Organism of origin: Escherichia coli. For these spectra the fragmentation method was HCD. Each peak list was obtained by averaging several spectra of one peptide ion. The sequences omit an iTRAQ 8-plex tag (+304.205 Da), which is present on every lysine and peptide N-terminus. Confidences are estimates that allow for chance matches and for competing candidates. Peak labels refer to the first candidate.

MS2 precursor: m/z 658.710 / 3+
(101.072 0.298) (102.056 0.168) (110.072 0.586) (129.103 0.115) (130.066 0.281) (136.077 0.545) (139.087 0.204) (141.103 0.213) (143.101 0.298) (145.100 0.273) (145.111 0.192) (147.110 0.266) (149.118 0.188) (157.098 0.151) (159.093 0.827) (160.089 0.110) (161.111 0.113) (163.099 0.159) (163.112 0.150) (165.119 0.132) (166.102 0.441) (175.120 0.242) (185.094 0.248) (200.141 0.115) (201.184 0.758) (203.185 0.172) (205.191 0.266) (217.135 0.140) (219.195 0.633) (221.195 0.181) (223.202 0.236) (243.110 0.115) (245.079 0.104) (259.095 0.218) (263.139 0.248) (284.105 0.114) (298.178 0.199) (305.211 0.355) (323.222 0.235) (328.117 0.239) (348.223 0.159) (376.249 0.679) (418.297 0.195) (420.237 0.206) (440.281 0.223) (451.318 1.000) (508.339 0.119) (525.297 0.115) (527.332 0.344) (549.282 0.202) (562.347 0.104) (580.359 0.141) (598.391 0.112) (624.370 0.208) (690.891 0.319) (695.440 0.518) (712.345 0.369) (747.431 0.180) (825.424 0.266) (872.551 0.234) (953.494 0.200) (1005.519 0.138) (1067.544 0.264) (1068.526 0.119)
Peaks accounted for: {"y1": 451.318, "y2": 598.391, "y3": 695.440, "y3(2+)": 348.223, "b1": 420.237, "b2": 549.282, "b3": 712.345, "b4": 825.424, "b5": 953.494, "b6": 1067.544, "Imm-Q": 101.072, "Imm-E": 102.056, "Imm-Y": 136.077, "cleaved tag": 305.211}
Hits:
* DEYLQNLVPFK: 0.99
PTMs: only the fixed ones
Formula: C78[13C]14H144N20[15N]2O25
Monoisotopic mass: 1973.1083 Da
Bonds covered: 9 of 10
Species: Escherichia coli